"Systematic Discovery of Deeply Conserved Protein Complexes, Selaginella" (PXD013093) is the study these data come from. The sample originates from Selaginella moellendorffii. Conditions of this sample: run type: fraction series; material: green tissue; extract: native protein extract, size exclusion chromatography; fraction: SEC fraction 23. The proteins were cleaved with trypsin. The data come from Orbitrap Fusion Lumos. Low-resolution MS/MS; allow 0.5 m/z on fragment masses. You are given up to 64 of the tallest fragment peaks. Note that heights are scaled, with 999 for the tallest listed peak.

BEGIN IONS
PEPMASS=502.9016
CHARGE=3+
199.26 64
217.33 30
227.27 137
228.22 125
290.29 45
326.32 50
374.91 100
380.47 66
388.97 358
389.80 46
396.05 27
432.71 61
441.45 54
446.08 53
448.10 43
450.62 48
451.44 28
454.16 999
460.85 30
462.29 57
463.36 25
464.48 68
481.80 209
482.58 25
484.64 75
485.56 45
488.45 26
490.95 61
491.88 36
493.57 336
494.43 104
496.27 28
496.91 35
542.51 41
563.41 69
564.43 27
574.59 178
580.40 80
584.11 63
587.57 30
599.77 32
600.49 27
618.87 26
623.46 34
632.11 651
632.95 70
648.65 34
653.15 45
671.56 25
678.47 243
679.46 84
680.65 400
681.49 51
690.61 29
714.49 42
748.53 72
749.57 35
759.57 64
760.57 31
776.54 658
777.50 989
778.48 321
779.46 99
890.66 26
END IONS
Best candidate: FPDGVKDPAEM(+15.99)ER
How sure: 0.99
Close rivals: none
Mods: oxidation on M11
Monoisotopic mass: 1505.6820 Da
Precursor mass error: +0.6 ppm
Matched intensity: 34%
Bond coverage: 5 of 12
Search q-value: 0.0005
Measured neutral mass: 1505.683 Da
Stretches of unproven order: G4-D7, P8-A9, E10-R13
Peak assignments:
b2-H2O: 227.27
y6²⁺: 374.91
y12³⁺: 454.16
y10²⁺: 574.59
y4: 580.40
y11²⁺: 632.11
y12²⁺: 680.65
y6: 748.53
y6+i: 749.57
b7: 759.57
b7+i: 760.57